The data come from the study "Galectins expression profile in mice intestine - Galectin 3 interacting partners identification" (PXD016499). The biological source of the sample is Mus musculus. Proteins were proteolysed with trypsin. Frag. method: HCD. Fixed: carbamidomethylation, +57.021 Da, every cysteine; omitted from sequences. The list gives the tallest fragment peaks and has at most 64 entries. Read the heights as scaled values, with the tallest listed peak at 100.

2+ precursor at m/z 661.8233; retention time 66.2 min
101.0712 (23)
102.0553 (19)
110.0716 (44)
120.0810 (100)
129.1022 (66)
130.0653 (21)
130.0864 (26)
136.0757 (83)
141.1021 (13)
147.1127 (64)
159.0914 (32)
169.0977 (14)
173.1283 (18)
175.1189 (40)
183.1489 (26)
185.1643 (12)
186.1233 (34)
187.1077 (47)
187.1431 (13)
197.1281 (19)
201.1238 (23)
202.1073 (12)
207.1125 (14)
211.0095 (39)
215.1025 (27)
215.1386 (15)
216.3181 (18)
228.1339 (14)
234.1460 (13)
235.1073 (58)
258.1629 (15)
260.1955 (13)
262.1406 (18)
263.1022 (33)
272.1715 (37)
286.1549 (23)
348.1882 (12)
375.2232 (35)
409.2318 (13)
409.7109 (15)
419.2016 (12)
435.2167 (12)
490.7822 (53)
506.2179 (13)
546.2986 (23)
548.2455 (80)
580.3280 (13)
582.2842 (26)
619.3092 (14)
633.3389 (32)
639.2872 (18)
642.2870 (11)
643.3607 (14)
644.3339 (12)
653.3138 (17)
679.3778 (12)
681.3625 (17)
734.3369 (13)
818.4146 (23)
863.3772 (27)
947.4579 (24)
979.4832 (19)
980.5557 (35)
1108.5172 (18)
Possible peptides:
#1 DFIEHVFSNSK: near certain
Calculated mass: 1321.6303 Da
Cleavages seen: 9 of 10
Protein's organism: Mus musculus
Observed mass: 1321.632 Da
Peak labels: y1 (147.1127), y2 (234.1460), y3 (348.1882), y4 (435.2167), y5 (582.2842), y6 (681.3625), y7 (818.4146), y7^2 (409.7109), y8 (947.4579), b2 (263.1022), b5 (642.2870), y1-H2O (129.1022), y1-NH3 (130.0864), a2 (235.1073), precursor-NH3^2 (653.3138), immonium E (102.0553), immonium H (110.0716), immonium F (120.0810)